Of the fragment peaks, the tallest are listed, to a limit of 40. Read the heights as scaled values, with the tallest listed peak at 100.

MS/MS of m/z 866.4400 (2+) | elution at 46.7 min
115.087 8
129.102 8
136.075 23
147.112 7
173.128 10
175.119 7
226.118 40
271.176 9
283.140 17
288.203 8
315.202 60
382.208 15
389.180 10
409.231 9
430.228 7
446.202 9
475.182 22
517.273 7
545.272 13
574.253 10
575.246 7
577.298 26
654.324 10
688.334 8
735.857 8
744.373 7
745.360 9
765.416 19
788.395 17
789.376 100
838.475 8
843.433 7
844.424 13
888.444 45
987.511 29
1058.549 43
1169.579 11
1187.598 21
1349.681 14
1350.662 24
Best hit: VGPQYQ[+0.9840]AVVPDFDPAK (fair); alternatively VGPQYQAVVPDFDPAK as its M+1 isotope (speculative)
Protein's organism: Homo sapiens | Neutral mass: 1730.865 Da
Peak labels (first sequence):
147.112 → y1 +K
315.202 → y3 +PA
430.228 → y4 +D
577.298 → y5 +F
789.376 → y7 +PD
888.444 → y8 +V
987.511 → y9 +V
1058.549 → y10 +A
1187.598 → y11 +Q[+0.9840]
1350.662 → y12 +Y
788.395 → y14²⁺ +PQ
382.208 → b4
545.272 → b5 +Y
745.360 → b7 +Q[+0.9840]A
844.424 → b8 +V
1169.579 → y11-H2O
129.102 → a2
517.273 → a5
226.118 → internal-PQ
283.140 → internal-GPQ
389.180 → internal-PQY
446.202 → internal-GPQY
475.182 → internal-PDFD
688.334 → internal-PQYQ[+0.9840]AV
136.075 → imm(Y)

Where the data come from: Sample source (organism): Homo sapiens. Digestion: trypsin. Note that fragmentation was by HCD.